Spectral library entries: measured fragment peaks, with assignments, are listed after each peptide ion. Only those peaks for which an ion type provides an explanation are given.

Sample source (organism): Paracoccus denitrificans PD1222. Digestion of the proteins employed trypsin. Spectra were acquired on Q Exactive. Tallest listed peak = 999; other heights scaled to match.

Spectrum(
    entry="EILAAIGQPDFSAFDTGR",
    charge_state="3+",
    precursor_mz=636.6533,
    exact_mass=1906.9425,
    peak_mz=np.array([1112.5022, 1015.4476, 900.4238, 753.3533, 666.3209, 595.2857, 556.7542, 498.2929, 480.2811, 448.2164, 427.2575, 409.2430, 360.1556, 356.2184, 338.2077, 333.1882, 256.1656, 243.1345, 235.1069, 215.1393, 213.0873, 186.0875, 185.1288, 185.0925, 175.1193, 171.1129, 157.1340, 143.1182]),
    h=np.array([898, 297, 799, 999, 493, 696, 245, 588, 317, 407, 250, 393, 183, 189, 382, 915, 237, 406, 215, 689, 859, 274, 350, 231, 598, 477, 210, 562]),
    ion=["y10", "y9", "y8", "y7", "y6", "y5", "y10 2+", "b5", "b5-H2O", "y4", "b4", "b4-H2O", "internal PDF", "b3", "b3-H2O", "y3", "internal LAA", "b2", "internal FS", "a2", "internal PD", "internal GQ", "internal LA", "internal PD-CO", "y1", "internal IG", "internal LA-CO", "internal IG-CO"]
)
Confidence: confident, 99%

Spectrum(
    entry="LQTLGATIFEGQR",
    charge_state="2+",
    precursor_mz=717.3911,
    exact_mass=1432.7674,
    peak_mz=np.array([1192.6332, 1174.6172, 1091.5852, 978.5006, 921.4799, 850.4418, 749.3942, 636.3102, 489.2431, 438.2715, 360.1989, 343.1983, 325.1873, 272.1609, 242.1500, 230.1136, 225.1236, 215.1393, 214.1553, 212.1032, 197.1288, 187.1443, 175.1190, 101.0715]),
    h=np.array([855, 50, 382, 999, 230, 381, 190, 297, 92, 81, 251, 443, 396, 55, 902, 94, 290, 89, 65, 85, 58, 173, 136, 70]),
    ion=["y11", "y11-H2O", "y10", "y9", "y8", "y7", "y6", "y5", "y4", "b4-H2O", "y3", "b3", "b3-H2O", "internal TLG", "b2", "internal QT", "b2-NH3", "internal TL", "a2", "internal QT-H2O", "internal TL-H2O", "internal TL-CO", "y1", "immonium Q"]
)
Confidence: confident, 99%

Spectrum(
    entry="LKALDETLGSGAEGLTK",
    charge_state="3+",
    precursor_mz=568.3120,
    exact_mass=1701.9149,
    peak_mz=np.array([932.5076, 819.4215, 801.4081, 771.4268, 762.3975, 753.4156, 675.3679, 658.3418, 618.3434, 547.3102, 541.3372, 426.3079, 418.2664, 401.2093, 377.2105, 346.1250, 328.1150, 313.2238, 248.1608, 245.0763, 242.1866, 230.1498, 215.1398, 187.1445, 185.1286, 157.1342, 147.1131, 145.0612, 130.0868, 129.1026]),
    h=np.array([85, 999, 288, 417, 346, 337, 611, 116, 205, 266, 80, 47, 289, 165, 49, 96, 85, 87, 261, 97, 93, 51, 222, 661, 110, 124, 199, 241, 101, 777]),
    ion=["y10", "y9", "y9-H2O", "b7", "y8", "b7-H2O", "y7", "y7-NH3", "y6", "y5", "b5", "b4", "y4", "y9-H2O 2+", "b7-H2O 2+", "internal DET", "internal DET-H2O", "b3", "y2", "internal DE", "b2", "y2-H2O", "internal TL", "internal TL-CO", "internal AL", "internal AL-CO", "y1", "internal GS", "y1-NH3", "y1-H2O"]
)
Confidence: confident, 99%

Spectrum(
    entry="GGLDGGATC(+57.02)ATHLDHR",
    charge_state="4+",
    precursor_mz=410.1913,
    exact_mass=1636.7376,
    peak_mz=np.array([849.4336, 778.3972, 677.3478, 582.2729, 555.7584, 540.2902, 505.2356, 427.2052, 425.2199, 389.7018, 366.1786, 339.1770, 312.1780, 230.0773, 229.1177, 228.1335, 201.1235, 175.1192, 173.0560, 145.0609, 133.0432, 115.0506]),
    h=np.array([55, 90, 107, 58, 103, 144, 182, 110, 129, 87, 69, 112, 999, 128, 86, 57, 112, 309, 107, 89, 95, 104]),
    ion=["y7", "y6", "y5", "y10-H2O 2+", "y9 2+", "y4", "y8 2+", "y3", "y7 2+", "y6 2+", "internal HLD", "y5 2+", "y2", "internal DGG", "internal LD", "b3", "internal LD-CO", "y1", "internal DG", "internal DG-CO", "immonium C(cam)", "b2"]
)
Confidence: confident, 99%